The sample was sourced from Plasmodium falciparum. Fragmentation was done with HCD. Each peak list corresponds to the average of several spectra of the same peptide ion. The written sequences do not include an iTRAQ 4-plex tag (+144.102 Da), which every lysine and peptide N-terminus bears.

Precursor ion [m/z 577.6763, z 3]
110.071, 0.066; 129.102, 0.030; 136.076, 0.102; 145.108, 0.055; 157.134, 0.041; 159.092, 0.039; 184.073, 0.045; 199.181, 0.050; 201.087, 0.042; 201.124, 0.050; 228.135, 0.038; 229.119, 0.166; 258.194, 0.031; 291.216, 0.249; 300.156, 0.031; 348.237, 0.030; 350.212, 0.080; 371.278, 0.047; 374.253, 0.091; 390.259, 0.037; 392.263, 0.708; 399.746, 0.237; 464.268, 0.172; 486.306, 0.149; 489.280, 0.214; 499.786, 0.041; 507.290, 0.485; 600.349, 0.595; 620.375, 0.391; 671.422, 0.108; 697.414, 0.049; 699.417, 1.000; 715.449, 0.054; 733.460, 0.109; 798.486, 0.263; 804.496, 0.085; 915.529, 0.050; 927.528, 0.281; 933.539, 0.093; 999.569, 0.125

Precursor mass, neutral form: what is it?
Using (m/z − 1.00728) × 3, the mass is 1730.007 Da.

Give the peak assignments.
145.108 = tag ion; 201.087 = int. EA; 201.124 = int. LD-CO; 229.119 = int. LD; 258.194 = b1; 291.216 = y1; 300.156 = int. VEA; 371.278 = b2; 374.253 = y2-H2O; 392.263 = y2; 486.306 = b3; 489.280 = y3-H2O; 507.290 = y3; 600.349 = b4; 620.375 = y4; 671.422 = a5; 699.417 = b5; 715.449 = y5-H2O; 733.460 = y5; 798.486 = b6; 804.496 = y6; 915.529 = y7-H2O; 927.528 = b7; 933.539 = y7

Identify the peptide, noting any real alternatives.
#1 LLDNVVEALLDTK: 0.99

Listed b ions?
b1, b2, b3, b4, b5, b6 and b7.

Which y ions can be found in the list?
y1, y2, y3, y4, y5, y6 and y7.